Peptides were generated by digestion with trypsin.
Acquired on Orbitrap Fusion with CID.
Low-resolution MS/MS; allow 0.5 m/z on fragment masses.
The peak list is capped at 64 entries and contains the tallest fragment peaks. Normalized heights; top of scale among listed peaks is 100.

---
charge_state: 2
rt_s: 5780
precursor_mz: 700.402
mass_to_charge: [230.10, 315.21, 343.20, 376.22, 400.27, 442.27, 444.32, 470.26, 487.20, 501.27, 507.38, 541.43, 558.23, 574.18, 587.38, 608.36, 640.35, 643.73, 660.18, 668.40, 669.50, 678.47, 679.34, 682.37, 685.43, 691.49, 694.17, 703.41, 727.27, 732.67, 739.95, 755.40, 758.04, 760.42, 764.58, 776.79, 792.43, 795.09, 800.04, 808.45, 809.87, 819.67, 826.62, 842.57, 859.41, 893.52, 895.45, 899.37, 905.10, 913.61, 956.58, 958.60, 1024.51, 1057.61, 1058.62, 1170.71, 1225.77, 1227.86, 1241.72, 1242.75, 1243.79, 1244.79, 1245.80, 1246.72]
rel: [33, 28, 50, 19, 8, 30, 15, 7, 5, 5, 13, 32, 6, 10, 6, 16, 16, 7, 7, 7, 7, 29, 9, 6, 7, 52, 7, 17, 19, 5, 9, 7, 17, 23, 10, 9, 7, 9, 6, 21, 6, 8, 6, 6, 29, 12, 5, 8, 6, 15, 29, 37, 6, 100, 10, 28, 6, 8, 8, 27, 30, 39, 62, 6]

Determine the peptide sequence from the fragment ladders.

The neutral mass is 1398.789 Da for the 2+ precursor at m/z 700.402.

The y series is read from the C-terminus and starts from water plus a proton (19.018):
y1 376.22: +357.20 = K(+229.16)
y2 507.38: +131.16 = M
y3 608.36: +100.98 = T
y4 755.40: +147.04 = F
y5 842.57: +87.17 = S
y6 899.37: +56.80 = G
y7 956.58: +57.21 = G
y8 1057.61: +101.03 = T
Taking the last y ion from MH+ leaves 342.19 = L/I with the terminal +229.16

b series (read from the N-terminus; start 1.007, a proton):
b1 343.20: +342.19 = L/I with the terminal +229.16
b2 444.32: +101.12 = T
b3 501.27: +56.95 = G
b4 558.23: +56.96 = G
b6 792.43: +234.20 = possibly A + Y, or F + S, or H + P, or M(+15.99) + S (order not shown)
b7 893.52: +101.09 = T
b8 1024.51: +130.99 = M
Remaining mass between the last b ion and MH+ - H2O: 357.28 = K(+229.16)

The match is [TMT6plex]-LTGGSFTMK[TMT6plex] (calculated mass 1398.795 Da). Telling L from I takes more than these masses.

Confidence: 99%
Peak assignments: 376.22 -> y1+; 507.38 -> y2+; 608.36 -> y3+; 755.40 -> y4+; 842.57 -> y5+; 899.37 -> y6+; 956.58 -> y7+; 1057.61 -> y8+; 343.20 -> b1+; 444.32 -> b2+; 501.27 -> b3+; 558.23 -> b4+; 792.43 -> b6+; 893.52 -> b7+; 1024.51 -> b8+; 315.21 -> a1+; 691.49 -> p-H2O++; 1058.62 -> y8+ isotope